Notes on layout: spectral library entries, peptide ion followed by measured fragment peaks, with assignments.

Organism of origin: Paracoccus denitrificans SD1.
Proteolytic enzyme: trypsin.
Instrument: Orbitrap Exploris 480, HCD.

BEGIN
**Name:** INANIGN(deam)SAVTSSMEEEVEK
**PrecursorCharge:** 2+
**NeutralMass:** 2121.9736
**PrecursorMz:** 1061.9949
        m/z  intensidad  asignación
-----------------------------------
    147.113        0.07          y1
    175.119        0.26
    186.087        0.17 internal NA
    200.139        0.12          a2
    228.134        0.45          b2
    258.144        0.07      y2-H2O
    276.155        0.07          y2
    299.172        0.32          b3
    300.130        0.14 internal NAN
    351.167        0.07
    368.193        0.11
    375.223        0.09          y3
    385.218        0.11          a4
    396.188        0.17      b4-NH3
    413.214        0.54          b4
    481.277        0.14
    498.301        0.11          a5
    504.265        0.10          y4
    509.271        0.11      b5-NH3
    526.299        0.22          b5
    633.307        0.10          y5
    653.284        0.08
    762.352        0.08          y6
    856.413        0.05          b9
    893.379        0.09
    980.428        0.12          y8
   1043.926        0.07
   1052.919        0.24
   1067.455        0.22          y9
   1168.507        0.48         y10
   1267.564        0.23         y11
   1338.609        0.24         y12
   1425.639        0.21         y13
   1470.567        0.07
   1540.661        0.25         y14
   1579.662        0.09
   1596.728        0.06
   1597.691        1.00         y15
   1710.773        0.17         y16
   1948.731        0.07
END
Conf.: very strong, 99%

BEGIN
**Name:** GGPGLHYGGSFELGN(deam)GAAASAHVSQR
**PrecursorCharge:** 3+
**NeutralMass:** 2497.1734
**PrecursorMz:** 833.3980
        m/z  intensidad  asignación
-----------------------------------
    180.102        0.91
    244.100        0.15
    261.126        0.39
    280.165        0.12
    369.214        0.11
    390.209        0.20          y3
    428.225        0.12       y8 2+
    463.743        0.16       y9 2+
    483.256        0.16
    489.278        0.16          y4
    519.267        0.13          b6
    527.773        0.22      y11 2+
    580.260        0.14      b12 2+
    585.285        0.15      y12 2+
    613.796        0.18      y13 2+
    626.337        0.22          y5
    670.337        0.12      y14 2+
    682.330        0.13          b7
    697.373        0.19          y6
    702.859        0.43
    703.360        0.59
    784.406        0.45          y7
    827.394        0.11 parent-H2O 3+
    855.443        0.46          y8
    922.462        0.67
    926.479        0.39          y9
    997.514        0.14         y10
   1030.466        0.12         b11
   1036.505        0.30
   1054.541        0.18         y11
   1059.489        0.11
   1107.541        0.49
   1159.516        0.41         b12
   1169.566        0.16         y12
   1206.615        0.14
   1226.590        0.37         y13
   1272.599        0.13         b13
   1329.623        0.14         b14
   1404.712        0.86
   1405.712        1.00
END
Conf.: very strong, 99%

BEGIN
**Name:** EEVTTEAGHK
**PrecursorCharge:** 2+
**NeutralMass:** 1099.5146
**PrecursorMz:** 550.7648
        m/z  intensidad  asignación
-----------------------------------
     84.045        0.17  imm(E-H2O)
     84.081        0.08  imm(K-NH3)
    102.055        0.20          a1
    110.072        0.12      imm(H)
    136.076        0.23
    147.113        0.12          y1
    173.129        0.10 internal VT-CO
    185.092        0.07
    193.097        0.08
    195.073        0.10
    201.123        0.20 internal VT
    213.087        0.17
    231.097        0.59          a2
    241.082        0.41      b2-H2O
    247.144        0.26
    259.092        0.84          b2
    265.118        0.08
    266.162        0.07      y2-H2O
    275.139        0.14
    284.171        0.14          y2
    312.154        0.17
    340.150        0.14      b3-H2O
    341.195        0.16          y3
    358.160        0.07          b3
    372.188        0.20       y7 2+
    404.178        0.10
    412.230        0.37          y4
    421.723        0.12       y8 2+
    423.187        0.07
    441.199        0.14      b4-H2O
    506.227        0.07
    523.261        0.08      y5-H2O
    524.240        0.09
    532.752        0.09
    541.273        0.27          y5
    541.759        0.17 parent-H2O 2+
    642.320        0.56          y6
    725.355        0.10      y7-H2O
    743.367        1.00          y7
    842.435        0.48          y8
END
Conf.: very strong, 99%